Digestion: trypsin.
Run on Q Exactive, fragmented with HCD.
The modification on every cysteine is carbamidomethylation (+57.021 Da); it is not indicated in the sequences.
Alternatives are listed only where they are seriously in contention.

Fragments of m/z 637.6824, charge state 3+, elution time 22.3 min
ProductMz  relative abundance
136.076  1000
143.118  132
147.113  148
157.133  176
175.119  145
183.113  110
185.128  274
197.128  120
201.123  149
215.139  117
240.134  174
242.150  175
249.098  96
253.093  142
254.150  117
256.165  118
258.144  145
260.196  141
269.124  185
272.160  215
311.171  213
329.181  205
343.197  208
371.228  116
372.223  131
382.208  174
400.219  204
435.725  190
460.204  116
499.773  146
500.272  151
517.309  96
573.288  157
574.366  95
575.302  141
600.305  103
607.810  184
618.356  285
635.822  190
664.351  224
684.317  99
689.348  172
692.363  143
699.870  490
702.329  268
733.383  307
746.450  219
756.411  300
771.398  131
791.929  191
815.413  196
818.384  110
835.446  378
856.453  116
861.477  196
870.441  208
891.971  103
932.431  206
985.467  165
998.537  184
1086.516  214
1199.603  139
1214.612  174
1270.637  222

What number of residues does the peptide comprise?
The peptide is 19 residues long.

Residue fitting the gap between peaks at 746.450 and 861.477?
The distance between the peaks is 115.027, which fits the residue mass of aspartate (D), 115.027.

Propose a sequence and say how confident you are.
AGLSAIALTDHDTATGIRK
Certainty: probable, 90%

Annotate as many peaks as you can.
699.870 y(13)^2, 835.446 y(16)^2, 756.411 y(14)^2, 664.351 y(12)^2, 746.450 y(7), 272.160 LSA internal, 311.171 b(4)-H2O, 343.197 SAIA internal, 329.181 b(4), 400.219 b(5), 861.477 y(8), 791.929 y(15)^2, 607.810 y(11)^2, 998.537 y(9), 242.150 b(3), 240.134 GLS-H2O internal, 382.208 b(5)-H2O, 1214.612 y(11), 500.272 y(9)^2 M+1, 147.113 y(1), 499.773 y(9)^2, 258.144 GLS internal, 372.223 a(5), 256.165 AIA internal, 254.150 LSA-H2O internal, 574.366 y(5)
Probably co-isolated: SDKEIEIYNENADEIK [z=3] - 260.196 y(2), 460.204 b(4), 573.288 b(5), 575.302 y(5), 689.348 y(6), 702.329 b(6), 815.413 b(7), 818.384 y(7), 932.431 y(8)